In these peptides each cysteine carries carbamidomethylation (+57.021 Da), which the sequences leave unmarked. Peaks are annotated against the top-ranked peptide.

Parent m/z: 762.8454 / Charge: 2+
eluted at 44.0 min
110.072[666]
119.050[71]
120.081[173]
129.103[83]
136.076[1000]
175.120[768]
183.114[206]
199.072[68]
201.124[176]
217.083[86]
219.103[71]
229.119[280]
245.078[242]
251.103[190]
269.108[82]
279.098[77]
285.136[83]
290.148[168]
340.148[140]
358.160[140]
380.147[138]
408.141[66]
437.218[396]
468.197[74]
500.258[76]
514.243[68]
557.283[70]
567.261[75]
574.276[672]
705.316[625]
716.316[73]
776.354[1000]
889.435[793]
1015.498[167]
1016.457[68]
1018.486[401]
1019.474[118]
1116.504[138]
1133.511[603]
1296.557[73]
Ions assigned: 175.120 y1 +R; 290.148 y2 +D; 437.218 y3 +F; 574.276 y4 +H; 705.316 y5 +M; 776.354 y6 +A; 889.435 y7 +L; 1018.486 y8 +E; 1133.511 y9 +N(deam); 567.261 y9++; 229.119 b2 +LD; 201.124 a2; 217.083 int(N(deam)E-CO); 245.078 int(N(deam)E); 251.103 int(DY-CO); 269.108 int(MH); 279.098 int(DY); 285.136 int(HF); 340.148 int(AMH); 358.160 int(N(deam)EL); 408.141 int(YN(deam)E); 110.072 Imm-H; 120.081 Imm-F; 136.076 Imm-Y
Suggested sequence: LDYN(deam)ELAMHFDR
Conf.: confident, 99%
Modifications: deamidation on N4
Chemical formula: C67H97N17O22S
Theoretical neutral mass: 1523.6715 Da
Precursor error: +3.1 ppm
Matched intensity: 85%
Bond coverage: 10 of 11
From protein: TBC1 domain family member 25 (TBC1D25, Q3MII6)
Position in protein: 638-649
Measured neutral mass: 1523.676 Da
Order not fixed by the main ion series: L1-D2

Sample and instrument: The analysed material came from Homo sapiens. The method of fragmentation was HCD.